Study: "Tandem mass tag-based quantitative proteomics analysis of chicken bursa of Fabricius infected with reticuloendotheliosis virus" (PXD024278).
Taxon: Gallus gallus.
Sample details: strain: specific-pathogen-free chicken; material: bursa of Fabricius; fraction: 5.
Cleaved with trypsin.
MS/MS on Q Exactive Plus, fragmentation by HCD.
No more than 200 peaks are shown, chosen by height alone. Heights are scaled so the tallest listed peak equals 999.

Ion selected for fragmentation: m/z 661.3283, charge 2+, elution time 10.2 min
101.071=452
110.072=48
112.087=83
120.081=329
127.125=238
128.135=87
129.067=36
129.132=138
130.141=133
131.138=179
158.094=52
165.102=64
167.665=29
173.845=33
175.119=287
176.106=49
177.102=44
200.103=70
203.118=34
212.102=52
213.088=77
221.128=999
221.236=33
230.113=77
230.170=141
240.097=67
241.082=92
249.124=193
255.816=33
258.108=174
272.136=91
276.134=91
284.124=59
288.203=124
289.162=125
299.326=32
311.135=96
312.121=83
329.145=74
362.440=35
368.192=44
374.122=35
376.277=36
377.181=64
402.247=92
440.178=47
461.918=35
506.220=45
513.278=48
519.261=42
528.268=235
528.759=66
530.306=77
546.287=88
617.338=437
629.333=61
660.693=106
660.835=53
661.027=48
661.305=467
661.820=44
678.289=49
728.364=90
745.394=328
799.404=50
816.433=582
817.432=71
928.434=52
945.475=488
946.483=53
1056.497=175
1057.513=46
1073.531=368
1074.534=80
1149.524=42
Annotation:
175.119 y1 +R
289.162 y2 +N
402.247 y3 +L
530.306 y4 +Q
617.338 y5 +S
745.394 y6 +Q
816.433 y7 +A
945.475 y8 +E
1073.531 y9 +Q
249.124 b2 +TF
377.181 b3 +Q
506.220 b4 +E
158.094 y1-NH3
272.136 y2-NH3
513.278 y4-NH3
728.364 y6-NH3
799.404 y7-NH3
1056.497 y9-NH3
528.268 y9-H2O^2+
528.759 y9-NH3^2+
221.128 a2
200.103 internal-AQ
230.113 internal-QE-CO
240.097 internal-QE-H2O
258.108 internal-QE
276.134 internal-FQ
311.135 internal-QEA-H2O
329.145 internal-QEA
101.071 immonium Q
112.087 immonium R-NH3
120.081 immonium F
127.125 tag reporter
128.135 tag reporter
129.132 tag reporter
130.141 tag reporter
131.138 tag reporter
817.432 y7 iso1
946.483 y8 iso1
1074.534 y9 iso1
Proposed peptides: {"TFQEAQSQLNR": "confident, 99%"}
Modifications: none; Molecular formula: C55H88N18O20; Precursor error: -0.1 ppm; Share of listed intensity explained: 76%